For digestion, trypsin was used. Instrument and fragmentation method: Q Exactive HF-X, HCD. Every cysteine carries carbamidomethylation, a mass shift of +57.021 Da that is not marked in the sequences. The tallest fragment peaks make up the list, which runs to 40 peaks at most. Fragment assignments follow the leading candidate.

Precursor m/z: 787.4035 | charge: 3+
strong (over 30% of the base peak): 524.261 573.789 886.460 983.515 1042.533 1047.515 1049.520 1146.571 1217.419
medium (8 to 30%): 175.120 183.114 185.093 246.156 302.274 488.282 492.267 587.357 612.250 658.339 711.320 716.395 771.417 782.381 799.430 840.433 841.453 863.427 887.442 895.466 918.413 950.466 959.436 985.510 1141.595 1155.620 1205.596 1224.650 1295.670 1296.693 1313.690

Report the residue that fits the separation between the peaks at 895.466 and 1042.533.
Measured gap 147.067 versus residue mass 147.068: a match to phenylalanine (F).

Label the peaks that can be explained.
175.120 [y1], 185.093 [internal PS], 246.156 [y2], 488.282 [y4], 524.261 [y9++], 587.357 [y5], 658.339 [internal PHYLF], 716.395 [y6], 771.417 [internal PHYLFI], 782.381 [b7], 799.430 [y7-CH4SO], 863.427 [y7], 886.460 [y8-CH4SO], 887.442 [b16++], 895.466 [b8], 950.466 [y8], 983.515 [y9-CH4SO], 1042.533 [b9], 1047.515 [y9], 1155.620 [b10], 1205.596 [y11], 1224.650 [b11-H2O], 1295.670 [b12-H2O], 1313.690 [b12]

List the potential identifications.
GVLDPHYLFISAPSM(ox)EVLEAR
Conf.: almost certain, 99%

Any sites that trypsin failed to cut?
Count: 0.

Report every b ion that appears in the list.
b7, b8, b9, b10, b12 and b16.

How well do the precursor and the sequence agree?
With a calculated m/z of 787.4033, the error comes to +0.2 ppm.

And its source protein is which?
guanylate kinase (Esi_0182_0008, D8LGX2), residues 178 to 198.